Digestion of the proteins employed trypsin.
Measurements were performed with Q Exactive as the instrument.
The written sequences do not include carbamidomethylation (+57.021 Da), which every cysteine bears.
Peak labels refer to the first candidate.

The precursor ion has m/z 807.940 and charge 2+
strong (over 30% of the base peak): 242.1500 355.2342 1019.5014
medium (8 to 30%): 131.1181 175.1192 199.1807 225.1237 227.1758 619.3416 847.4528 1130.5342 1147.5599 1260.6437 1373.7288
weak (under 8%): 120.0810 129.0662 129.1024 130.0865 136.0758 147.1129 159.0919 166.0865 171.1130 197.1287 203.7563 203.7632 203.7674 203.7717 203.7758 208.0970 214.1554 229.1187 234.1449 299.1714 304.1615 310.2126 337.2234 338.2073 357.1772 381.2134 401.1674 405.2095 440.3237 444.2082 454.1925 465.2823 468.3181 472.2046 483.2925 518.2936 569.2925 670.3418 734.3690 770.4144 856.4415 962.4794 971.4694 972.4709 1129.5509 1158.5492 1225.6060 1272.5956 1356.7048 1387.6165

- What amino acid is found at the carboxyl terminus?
  R, arginine.

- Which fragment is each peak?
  {"175.1192": "y1 +R", "304.1615": "y2 +E", "405.2095": "y3 +T", "518.2936": "y4 +L", "619.3416": "y5 +T", "734.3690": "y6 +D", "847.4528": "y7 +L", "962.4794": "y8 +D", "1019.5014": "y9 +G", "1147.5599": "y10 +Q", "1260.6437": "y11 +L", "1373.7288": "y12 +L", "242.1500": "b2 +IQ", "355.2342": "b3 +L", "468.3181": "b4 +L", "1129.5509": "y10-H2O", "1130.5342": "y10-NH3", "1356.7048": "y12-NH3", "225.1237": "b2-NH3", "337.2234": "b3-H2O", "338.2073": "b3-NH3", "214.1554": "a2", "440.3237": "a4", "199.1807": "internal LL-CO", "227.1758": "internal LL", "229.1187": "internal DL", "299.1714": "internal LQG", "401.1674": "internal GDLD", "483.2925": "internal QLLQ"}

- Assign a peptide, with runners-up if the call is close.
  IQLLQGDLDTLTER
Probability correct: 0.99

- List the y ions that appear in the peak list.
  y1, y2, y3, y4, y5, y6, y7, y8, y9, y10, y11 and y12.

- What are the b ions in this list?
  b2, b3 and b4.

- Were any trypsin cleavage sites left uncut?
  Zero missed sites.